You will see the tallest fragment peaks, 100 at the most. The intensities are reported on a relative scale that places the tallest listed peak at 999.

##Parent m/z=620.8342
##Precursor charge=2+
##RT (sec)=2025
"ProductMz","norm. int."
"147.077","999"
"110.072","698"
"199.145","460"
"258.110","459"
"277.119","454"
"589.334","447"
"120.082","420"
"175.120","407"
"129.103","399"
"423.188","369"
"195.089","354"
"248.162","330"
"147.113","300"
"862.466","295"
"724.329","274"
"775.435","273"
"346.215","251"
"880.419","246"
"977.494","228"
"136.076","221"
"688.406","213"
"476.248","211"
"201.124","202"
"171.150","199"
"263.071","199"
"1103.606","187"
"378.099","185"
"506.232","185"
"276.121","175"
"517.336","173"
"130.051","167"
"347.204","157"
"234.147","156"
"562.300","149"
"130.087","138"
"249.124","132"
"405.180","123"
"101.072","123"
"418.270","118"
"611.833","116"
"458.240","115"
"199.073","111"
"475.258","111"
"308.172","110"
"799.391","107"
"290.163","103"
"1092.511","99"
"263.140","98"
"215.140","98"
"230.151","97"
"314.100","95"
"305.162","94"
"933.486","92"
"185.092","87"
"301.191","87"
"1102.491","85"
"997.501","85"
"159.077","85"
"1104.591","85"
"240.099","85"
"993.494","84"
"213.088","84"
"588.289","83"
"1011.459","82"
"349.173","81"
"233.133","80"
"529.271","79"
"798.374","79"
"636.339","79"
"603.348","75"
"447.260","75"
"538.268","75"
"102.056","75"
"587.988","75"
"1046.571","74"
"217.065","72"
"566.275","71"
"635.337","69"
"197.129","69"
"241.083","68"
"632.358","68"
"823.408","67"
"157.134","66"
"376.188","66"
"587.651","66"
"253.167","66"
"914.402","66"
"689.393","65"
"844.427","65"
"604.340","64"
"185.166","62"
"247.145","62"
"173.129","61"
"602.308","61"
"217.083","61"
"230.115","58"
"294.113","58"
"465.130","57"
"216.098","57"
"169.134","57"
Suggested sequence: HGLTEADVGITK
ID confidence: almost certain
Modifications: none
Formula: C53H89N15O19
Monoisotopic mass: 1239.6459 Da
Error: +6.4 ppm
Bonds covered: 10 of 11
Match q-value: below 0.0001
Species: Homo sapiens
Marked peaks:
147.11,y1
248.16,y2
418.27,y4
517.34,y5
632.36,y6
933.49,y9
1046.57,y10
1103.61,y11
195.09,b2
308.17,b3
538.27,b5
724.33,b7
823.41,b8
880.42,b9
993.49,b10
129.10,y1-H2O
130.09,y1-NH3
230.15,y2-H2O
458.24,y9-H2O++
290.16,b3-H2O
611.83,precursor-H2O++
102.06,immonium E
110.07,immonium H

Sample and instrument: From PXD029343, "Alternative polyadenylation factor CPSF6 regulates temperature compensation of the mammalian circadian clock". This one is from Homo sapiens. Sample details: strain: U-2 OS; material: cells. The protease used was trypsin. Instrument: Q Exactive HF; fragmentation: HCD.